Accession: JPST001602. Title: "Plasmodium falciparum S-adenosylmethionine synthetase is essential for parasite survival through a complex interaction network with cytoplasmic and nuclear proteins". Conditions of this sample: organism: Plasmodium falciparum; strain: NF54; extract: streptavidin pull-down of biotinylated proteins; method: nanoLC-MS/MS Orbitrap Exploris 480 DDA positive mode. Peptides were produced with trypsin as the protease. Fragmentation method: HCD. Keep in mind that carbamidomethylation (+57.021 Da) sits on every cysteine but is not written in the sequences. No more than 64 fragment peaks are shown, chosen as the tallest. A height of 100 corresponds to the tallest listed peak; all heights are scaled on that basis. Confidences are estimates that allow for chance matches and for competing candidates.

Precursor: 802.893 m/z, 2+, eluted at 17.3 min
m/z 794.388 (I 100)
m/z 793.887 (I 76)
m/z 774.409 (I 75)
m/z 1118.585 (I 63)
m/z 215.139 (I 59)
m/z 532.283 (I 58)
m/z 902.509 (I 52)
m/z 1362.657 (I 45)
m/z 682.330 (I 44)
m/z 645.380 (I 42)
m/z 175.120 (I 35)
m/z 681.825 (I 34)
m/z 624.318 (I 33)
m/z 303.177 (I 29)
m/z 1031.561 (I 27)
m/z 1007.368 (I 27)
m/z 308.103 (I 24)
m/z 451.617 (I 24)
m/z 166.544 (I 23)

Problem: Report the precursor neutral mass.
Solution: That works out to 1603.771 Da: (m/z − 1.00728) × 2.

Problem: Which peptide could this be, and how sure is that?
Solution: EIDESEKEITQQR, probability 99%

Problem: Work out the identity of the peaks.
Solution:
175.12,y1
215.14,a2
303.18,y2
532.28,y4
624.32,y10++
645.38,y5
681.83,y11++
682.33,y11++ isotope
774.41,y6
793.89,precursor-H2O++
794.39,precursor-NH3++
902.51,y7
1031.56,y8
1118.59,y9
1362.66,y11

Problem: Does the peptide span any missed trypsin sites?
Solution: 1 in total, after K7.

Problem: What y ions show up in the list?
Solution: y1, y2, y4, y5, y6, y7, y8, y9, y10 and y11.

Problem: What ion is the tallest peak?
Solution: The peak at m/z 794.388 is the ion precursor-NH3++, which here means the whole peptide after loss of ammonia.